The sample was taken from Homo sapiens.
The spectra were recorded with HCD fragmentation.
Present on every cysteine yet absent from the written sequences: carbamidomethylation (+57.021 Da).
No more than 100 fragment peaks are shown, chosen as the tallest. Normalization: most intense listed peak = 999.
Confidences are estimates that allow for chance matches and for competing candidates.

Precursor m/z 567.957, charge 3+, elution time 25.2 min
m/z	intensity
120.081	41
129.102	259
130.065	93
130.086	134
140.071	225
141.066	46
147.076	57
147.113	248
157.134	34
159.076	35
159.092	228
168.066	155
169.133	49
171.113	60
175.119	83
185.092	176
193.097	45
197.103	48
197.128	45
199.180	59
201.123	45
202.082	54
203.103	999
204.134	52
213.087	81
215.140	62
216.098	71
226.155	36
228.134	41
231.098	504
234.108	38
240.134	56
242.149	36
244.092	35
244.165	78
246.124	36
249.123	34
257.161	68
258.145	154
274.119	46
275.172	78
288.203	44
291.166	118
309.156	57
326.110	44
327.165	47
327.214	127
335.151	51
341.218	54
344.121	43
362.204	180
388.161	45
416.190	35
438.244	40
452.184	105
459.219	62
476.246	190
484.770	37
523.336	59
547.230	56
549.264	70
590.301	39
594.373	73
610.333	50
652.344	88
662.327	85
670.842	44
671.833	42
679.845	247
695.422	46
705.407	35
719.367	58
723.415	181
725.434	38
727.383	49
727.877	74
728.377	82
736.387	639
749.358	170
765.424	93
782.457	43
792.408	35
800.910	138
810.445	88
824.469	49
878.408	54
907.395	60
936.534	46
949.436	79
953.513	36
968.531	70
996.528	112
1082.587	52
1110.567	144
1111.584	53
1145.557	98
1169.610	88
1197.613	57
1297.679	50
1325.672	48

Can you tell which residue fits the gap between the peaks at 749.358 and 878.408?
The gap amounts to 129.050; the matching residue is glutamate (E) at residue mass 129.043.

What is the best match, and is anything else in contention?
- TELGRPVAESWNSQK, 99%

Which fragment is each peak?
y1 = 147.113, y2 = 275.172, y3 = 362.204, y4 = 476.246, y5 = 662.327, y6 = 749.358, y7 = 878.408, y8 = 949.436, y10 = 1145.557, y12^2+ = 679.845, y13^2+ = 736.387, y14^2+ = 800.910, b2 = 231.098, b8 = 824.469, b9 = 953.513, y1-18 = 129.102, y1-17 = 130.086, y2-18 = 257.161, y2-17 = 258.145, y4-17 = 459.219, y13-18^2+ = 727.383, y13-17^2+ = 727.877, b2-18 = 213.087, a2 = 203.103, internal PV-28 = 169.133, internal LG = 171.113, internal PV = 197.128, internal NS = 202.082, internal SQ = 216.098, internal SW-28 = 246.124, internal SW = 274.119, internal LGR = 327.214, internal SWN = 388.161, imm(W) = 159.092, y13-17^2+ isotope = 728.377

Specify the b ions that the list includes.
b2, b8 and b9.

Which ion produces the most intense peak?
The ion observed at m/z 203.103 is a2. It represents the first 2 residues (TE), charge 1+, minus CO.

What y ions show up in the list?
y1, y2, y3, y4, y5, y6, y7, y8, y10, y12, y13 and y14.

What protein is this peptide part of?
HLA class II histocompatibility antigen, DR beta 3 chain (HLA-DRB3, P79483), residues 80 to 94.